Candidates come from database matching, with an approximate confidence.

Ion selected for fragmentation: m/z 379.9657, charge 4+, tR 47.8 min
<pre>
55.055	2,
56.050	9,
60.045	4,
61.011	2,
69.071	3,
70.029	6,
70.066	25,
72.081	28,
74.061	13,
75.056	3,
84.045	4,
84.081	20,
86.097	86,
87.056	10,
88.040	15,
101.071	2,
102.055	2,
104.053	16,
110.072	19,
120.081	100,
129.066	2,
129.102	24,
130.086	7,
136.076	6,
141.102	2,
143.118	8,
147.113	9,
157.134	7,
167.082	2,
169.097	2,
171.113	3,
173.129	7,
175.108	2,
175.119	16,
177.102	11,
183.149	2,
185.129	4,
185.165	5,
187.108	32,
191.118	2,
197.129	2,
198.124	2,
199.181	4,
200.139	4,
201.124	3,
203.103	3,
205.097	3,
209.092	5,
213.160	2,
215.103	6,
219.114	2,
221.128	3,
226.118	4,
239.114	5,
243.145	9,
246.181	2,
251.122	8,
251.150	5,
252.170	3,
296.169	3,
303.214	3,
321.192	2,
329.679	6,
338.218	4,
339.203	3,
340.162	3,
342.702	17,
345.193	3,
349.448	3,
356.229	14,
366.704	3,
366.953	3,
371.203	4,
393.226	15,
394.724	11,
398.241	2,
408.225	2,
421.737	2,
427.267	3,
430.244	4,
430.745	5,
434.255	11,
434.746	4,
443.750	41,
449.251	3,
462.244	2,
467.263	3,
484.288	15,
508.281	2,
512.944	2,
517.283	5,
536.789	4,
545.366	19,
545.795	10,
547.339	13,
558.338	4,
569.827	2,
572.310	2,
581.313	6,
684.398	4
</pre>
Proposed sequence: NKIAGFTTHLMKR
ID confidence: secure
Error: -0.5 ppm
Bonds covered: 11 of 12
Protein: Small subunit ribosomal protein S17 (CNAG_01170, J9VTE3)
Location: 48-60
Organism: Cryptococcus neoformans
Residues whose order the peaks leave open: N1-K2
Ion assignments: 74.061 (imm T); 84.081 (imm K-NH3); 86.097 (imm L/I); 87.056 (a1); 101.071 (int(AG-CO)); 104.053 (imm M); 110.072 (imm H); 120.081 (imm F); 129.066 (int(AG)); 157.134 (int(IA-CO)); 175.108 (int(TT-CO)); 175.119 (y1); 177.102 (int(GF-CO)); 185.129 (int(IA)); 203.103 (int(TT)); 205.097 (int(GF)); 226.118 (b2-NH3); 239.114 (int(TH)); 243.145 (b2); 251.150 (int(HL)); 296.169 (y7+++); 303.214 (y2); 338.218 (b3-H2O); 339.203 (b3-NH3); 340.162 (int(TTH)); 342.702 (y5++); 345.193 (y8+++); 356.229 (b3); 366.704 (b7++); 393.226 (y6++); 408.225 (b8-H2O++); 427.267 (b4); 434.255 (y3); 434.746 (y7-H2O++); 443.750 (y7++); 467.263 (b5-NH3); 484.288 (b5); 508.281 (y8-H2O++); 517.283 (y8++); 536.789 (y9-H2O++); 545.795 (y9++); 547.339 (y4); 572.310 (y10-H2O++); 581.313 (y10++); 684.398 (y5)

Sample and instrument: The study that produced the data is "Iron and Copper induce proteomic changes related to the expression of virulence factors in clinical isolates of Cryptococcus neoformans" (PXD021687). The sample was sourced from Cryptococcus neoformans VNI. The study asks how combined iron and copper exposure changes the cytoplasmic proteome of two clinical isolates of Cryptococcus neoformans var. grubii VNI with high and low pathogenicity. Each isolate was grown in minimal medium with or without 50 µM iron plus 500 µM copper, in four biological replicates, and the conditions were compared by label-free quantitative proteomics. Enzymatic digestion was performed using trypsin. Spectra were acquired on Q Exactive HF.